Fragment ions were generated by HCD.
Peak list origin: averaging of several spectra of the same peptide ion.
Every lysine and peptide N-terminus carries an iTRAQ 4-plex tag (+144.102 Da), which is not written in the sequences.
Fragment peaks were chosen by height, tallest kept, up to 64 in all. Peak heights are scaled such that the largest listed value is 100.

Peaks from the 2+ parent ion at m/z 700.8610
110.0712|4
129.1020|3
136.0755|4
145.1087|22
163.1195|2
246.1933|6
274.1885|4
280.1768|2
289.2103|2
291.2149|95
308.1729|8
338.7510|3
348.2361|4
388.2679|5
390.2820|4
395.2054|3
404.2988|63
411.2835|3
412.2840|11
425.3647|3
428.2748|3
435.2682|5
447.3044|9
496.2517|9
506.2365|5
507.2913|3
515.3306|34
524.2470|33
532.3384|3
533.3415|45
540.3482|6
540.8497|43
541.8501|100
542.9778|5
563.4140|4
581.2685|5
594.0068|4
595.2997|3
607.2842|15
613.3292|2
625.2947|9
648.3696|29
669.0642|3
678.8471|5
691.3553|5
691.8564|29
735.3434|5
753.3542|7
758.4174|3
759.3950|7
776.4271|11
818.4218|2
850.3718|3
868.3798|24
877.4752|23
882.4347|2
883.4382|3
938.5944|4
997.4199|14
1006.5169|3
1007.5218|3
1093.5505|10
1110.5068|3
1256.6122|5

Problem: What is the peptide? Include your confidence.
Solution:
* YSETQDEIK - very high

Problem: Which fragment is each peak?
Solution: 291.2149 -> y1, 404.2988 -> y2, 533.3415 -> y3, 515.3306 -> y3-H2O, 524.2470 -> b3, 648.3696 -> y4, 691.8564 -> prec-H2O 2+, 868.3798 -> b6, 877.4752 -> y6, 145.1087 -> whole tag, 607.2842 -> b4-H2O, 997.4199 -> b7, 776.4271 -> y5, 1093.5505 -> y8, 496.2517 -> a3, 625.2947 -> b4, 308.1729 -> b1, 753.3542 -> b5, 759.3950 -> y5-NH3, 506.2365 -> b3-H2O, 735.3434 -> b5-H2O, 274.1885 -> y1-NH3, 136.0755 -> immonium Y, 758.4174 -> y5-H2O, 1007.5218 -> y7 M+1, 1006.5169 -> y7, 1110.5068 -> b8, 850.3718 -> b6-H2O, 395.2054 -> b2, 280.1768 -> a1